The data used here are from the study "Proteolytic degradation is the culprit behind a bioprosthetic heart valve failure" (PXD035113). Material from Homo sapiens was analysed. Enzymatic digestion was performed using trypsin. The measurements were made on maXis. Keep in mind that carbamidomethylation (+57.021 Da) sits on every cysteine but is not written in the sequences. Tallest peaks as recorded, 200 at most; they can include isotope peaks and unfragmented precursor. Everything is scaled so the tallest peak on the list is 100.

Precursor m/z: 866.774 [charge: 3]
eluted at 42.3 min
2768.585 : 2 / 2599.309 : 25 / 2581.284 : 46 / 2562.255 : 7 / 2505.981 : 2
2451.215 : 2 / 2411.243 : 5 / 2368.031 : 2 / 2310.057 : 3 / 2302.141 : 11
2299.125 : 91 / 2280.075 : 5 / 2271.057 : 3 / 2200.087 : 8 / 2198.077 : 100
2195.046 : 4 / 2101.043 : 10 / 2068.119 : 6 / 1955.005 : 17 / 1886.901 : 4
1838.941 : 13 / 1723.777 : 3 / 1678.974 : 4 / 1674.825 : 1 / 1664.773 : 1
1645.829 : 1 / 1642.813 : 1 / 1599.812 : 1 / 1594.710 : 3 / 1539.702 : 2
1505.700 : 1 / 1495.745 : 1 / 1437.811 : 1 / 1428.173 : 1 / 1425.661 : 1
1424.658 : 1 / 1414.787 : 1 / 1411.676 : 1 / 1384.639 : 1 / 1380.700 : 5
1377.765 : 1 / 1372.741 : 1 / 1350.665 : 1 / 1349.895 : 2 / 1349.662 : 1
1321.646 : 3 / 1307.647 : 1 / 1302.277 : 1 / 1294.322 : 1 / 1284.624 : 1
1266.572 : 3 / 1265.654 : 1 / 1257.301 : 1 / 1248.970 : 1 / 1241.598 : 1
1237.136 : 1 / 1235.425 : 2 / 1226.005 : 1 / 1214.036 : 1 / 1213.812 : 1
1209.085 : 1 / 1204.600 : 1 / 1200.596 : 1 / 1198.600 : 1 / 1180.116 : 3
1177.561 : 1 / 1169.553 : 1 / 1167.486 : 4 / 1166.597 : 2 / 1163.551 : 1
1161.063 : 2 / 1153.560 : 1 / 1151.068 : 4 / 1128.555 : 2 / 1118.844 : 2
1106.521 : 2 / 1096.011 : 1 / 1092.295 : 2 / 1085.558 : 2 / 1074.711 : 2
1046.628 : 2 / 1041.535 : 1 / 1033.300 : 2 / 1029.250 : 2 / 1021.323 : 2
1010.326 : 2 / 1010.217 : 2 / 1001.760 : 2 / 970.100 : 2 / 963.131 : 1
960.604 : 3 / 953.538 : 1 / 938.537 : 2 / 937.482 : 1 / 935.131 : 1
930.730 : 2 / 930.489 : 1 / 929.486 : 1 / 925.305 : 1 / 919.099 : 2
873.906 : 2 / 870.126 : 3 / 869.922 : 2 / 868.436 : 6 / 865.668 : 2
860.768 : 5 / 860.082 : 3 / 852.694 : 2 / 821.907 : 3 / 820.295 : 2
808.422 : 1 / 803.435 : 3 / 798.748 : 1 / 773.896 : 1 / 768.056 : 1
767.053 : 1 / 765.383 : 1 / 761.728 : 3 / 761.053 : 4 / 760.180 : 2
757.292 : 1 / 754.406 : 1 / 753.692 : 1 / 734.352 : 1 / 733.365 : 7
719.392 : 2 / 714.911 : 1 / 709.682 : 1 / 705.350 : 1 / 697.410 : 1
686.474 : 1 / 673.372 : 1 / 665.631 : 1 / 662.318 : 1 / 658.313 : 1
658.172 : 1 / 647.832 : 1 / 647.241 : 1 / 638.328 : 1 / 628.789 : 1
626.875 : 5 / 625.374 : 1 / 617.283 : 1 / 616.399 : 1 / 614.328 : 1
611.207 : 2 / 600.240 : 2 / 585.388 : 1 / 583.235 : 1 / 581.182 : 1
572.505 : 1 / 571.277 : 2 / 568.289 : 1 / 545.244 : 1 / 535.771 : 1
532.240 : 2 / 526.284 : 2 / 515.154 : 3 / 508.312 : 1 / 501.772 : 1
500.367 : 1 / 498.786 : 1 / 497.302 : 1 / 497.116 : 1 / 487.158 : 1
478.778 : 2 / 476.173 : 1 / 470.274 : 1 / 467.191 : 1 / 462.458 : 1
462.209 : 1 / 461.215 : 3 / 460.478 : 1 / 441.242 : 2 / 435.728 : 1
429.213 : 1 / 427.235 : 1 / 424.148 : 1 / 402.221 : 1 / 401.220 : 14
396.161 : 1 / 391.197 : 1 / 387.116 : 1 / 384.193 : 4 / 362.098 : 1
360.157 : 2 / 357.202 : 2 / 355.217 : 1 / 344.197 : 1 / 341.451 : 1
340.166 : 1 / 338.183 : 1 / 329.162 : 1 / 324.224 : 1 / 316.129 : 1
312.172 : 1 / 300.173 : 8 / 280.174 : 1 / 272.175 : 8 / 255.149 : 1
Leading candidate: WLTPFDPVFTEVDTFHLDKYK, 0.90
Share of listed intensity explained: 41% | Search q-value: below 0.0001 | Protein match: Protein Z-dependent protease inhibitor (SERPINA10, Q9UK55) | Position in protein: 242-262 | Measured neutral mass: 2597.300 Da | Order taken from the database: W1-L2, F5-D6, P7-V8, T14-F15, H16-K21
Annotated peaks: 803.435 [y6]; 526.284 [y8^2 +TF]; 1166.597 [y9 +D]; 1265.654 [y10 +V]; 1495.745 [y12 +TE]; 1642.813 [y13 +F]; 821.907 [y13^2]; 1838.941 [y15 +PV]; 2101.043 [y17 +FD]; 2198.077 [y18 +P]; 733.365 [y18^3]; 2299.125 [y19 +T]; 767.053 [y19^3]; 300.173 [b2 +WL]; 401.220 [b3 +T]; 1204.600 [b10]; 1085.558 [b9-H2O]; 272.175 [a2]; 860.768 [precursor-H2O^3]; 344.197 [PVF internal]; 360.157 [PFD internal]; 402.221 [b3 M+1]